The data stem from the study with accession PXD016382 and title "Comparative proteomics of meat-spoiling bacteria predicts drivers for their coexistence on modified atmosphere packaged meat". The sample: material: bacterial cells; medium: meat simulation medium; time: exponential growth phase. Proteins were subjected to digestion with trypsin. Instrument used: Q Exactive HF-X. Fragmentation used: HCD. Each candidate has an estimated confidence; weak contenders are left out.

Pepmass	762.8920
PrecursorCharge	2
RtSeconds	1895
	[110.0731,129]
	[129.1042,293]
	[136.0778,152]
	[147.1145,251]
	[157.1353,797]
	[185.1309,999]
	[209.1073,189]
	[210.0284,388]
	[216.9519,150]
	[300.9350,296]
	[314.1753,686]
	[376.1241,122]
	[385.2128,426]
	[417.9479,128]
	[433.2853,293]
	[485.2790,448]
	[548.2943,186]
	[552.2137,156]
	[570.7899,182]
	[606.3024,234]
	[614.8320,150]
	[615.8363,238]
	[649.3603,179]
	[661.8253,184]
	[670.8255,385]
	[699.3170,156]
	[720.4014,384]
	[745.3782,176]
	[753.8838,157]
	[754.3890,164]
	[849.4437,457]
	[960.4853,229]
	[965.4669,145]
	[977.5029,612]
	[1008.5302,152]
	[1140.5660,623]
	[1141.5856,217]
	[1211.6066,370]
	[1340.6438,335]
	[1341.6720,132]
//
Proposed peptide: ALEAYQEATDGTKK 99%
Modifications: none; Error: +14.9 ppm; Explained intensity: 70%; Backbone bonds with an ion: 9 of 13; Neutral mass: 1523.769 Da; Residues the ladder does not order: A1-L2, T9-D10, G11-K13
Annotated peaks:
- 129.1042: y1-H2O
- 136.0778: immonium Y
- 147.1145: y1
- 157.1353: a2
- 185.1309: b2
- 314.1753: b3
- 385.2128: b4
- 433.2853: y4
- 570.7899: y10^2
- 606.3024: y11^2
- 649.3603: y6
- 661.8253: y12-H2O^2
- 670.8255: y12^2
- 720.4014: y7
- 753.8838: parent-H2O^2
- 754.3890: parent-H2O^2 isotope
- 849.4437: y8
- 960.4853: y9-NH3
- 977.5029: y9
- 1140.5660: y10
- 1211.6066: y11
- 1340.6438: y12